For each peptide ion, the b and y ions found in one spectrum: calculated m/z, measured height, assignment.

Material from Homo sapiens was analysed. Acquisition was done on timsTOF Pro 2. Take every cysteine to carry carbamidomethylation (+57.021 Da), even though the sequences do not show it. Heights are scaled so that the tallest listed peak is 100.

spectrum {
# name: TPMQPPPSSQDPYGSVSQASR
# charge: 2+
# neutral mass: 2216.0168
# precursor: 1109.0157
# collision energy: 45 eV
m/e	RA	Annotation
1051.517	100	y10
734.379	97	y7
652.312	83	b6
555.260	74	b5
836.397	35	b8
458.207	21	b4
}

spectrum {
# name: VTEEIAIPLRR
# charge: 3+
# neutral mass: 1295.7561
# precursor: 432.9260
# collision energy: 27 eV
m/e	RA	Annotation
484.306	100	y8++
599.351	87	y10++
363.243	80	y6++
419.785	78	y7++
541.357	74	y4
548.827	48	y9++
725.478	40	y6
838.562	31	y7
967.605	23	y8
}

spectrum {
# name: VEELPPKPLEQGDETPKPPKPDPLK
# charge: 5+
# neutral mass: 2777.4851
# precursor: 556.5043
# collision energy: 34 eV
m/e	RA	Annotation
357.250	100	y3
229.118	77	b2
759.912	72	y14++
260.197	70	y2
569.329	66	y5
358.161	65	b3
446.269	59	y8++
472.277	49	y4
794.477	45	y7
888.462	40	y16++
1116.678	40	y10
891.530	28	y8
558.842	23	y10++
}